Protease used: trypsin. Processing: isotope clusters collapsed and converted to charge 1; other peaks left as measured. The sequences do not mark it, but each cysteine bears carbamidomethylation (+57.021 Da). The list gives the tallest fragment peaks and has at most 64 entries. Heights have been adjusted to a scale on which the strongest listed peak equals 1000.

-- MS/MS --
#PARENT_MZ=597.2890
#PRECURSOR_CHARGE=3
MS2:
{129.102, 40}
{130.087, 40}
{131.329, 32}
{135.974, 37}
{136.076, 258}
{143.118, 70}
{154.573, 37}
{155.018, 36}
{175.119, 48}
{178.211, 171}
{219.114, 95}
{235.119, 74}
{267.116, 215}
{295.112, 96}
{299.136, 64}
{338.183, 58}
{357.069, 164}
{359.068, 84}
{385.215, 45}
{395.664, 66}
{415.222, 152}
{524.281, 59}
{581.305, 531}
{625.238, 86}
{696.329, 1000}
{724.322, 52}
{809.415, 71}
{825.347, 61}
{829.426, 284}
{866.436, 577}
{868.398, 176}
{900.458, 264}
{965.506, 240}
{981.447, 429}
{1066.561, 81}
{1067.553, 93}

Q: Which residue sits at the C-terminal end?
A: Arginine (R)

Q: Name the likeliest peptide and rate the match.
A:
1) M[Oxidation]NEPHVTVGIDGSVYR (confidence 0.99)

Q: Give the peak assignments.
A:
imm. Y	136.08
y1	175.12
int. PH	235.12
y2	338.18
y4	524.28
y5	581.31
b5	625.24
y6	696.33
y7	809.42
b7	825.35
y8	866.44
y9	965.51
b9	981.45
y10	1066.56